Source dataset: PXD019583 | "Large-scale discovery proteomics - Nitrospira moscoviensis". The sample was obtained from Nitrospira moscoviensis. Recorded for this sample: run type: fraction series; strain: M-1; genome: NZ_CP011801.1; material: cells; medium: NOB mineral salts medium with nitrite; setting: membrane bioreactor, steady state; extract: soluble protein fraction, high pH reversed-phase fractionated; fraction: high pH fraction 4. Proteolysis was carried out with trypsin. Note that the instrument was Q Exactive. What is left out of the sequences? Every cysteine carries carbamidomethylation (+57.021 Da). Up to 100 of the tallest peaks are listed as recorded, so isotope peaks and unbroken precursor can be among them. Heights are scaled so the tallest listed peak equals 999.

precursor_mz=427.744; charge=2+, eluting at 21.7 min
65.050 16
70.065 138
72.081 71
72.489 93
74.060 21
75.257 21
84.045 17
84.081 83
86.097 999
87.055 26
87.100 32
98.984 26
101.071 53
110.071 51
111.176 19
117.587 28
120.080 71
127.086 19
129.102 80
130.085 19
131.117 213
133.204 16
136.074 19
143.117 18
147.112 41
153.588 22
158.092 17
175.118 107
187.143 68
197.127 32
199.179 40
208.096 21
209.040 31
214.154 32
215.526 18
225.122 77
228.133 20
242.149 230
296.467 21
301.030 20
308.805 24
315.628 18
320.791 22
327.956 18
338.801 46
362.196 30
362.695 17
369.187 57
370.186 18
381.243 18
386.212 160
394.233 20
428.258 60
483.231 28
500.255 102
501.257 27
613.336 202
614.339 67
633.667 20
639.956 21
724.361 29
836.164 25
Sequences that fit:
  LQINPGGR, probability 0.98
Formula: C36H63N13O11; Matched intensity: 60%; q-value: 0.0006; Precursor neutral mass: 853.473 Da; Order not shown by the fragments: L1-Q2, P5-G7
Fragment ions: immonium P (70.065), immonium Q-NH3 (84.045), immonium L/I (86.097), immonium N (87.055), immonium L/I M+1 (87.100), immonium Q (101.071), y1-NH3+ (158.092), y1+ (175.118), a2+ (214.154), b2-NH3+ (225.122), internal IN (228.133), b2+ (242.149), y4-NH3+ (369.187), y4+ (386.212), y5-NH3+ (483.231), y5+ (500.255), y5+ M+1 (501.257), y6+ (613.336), y6+ M+1 (614.339)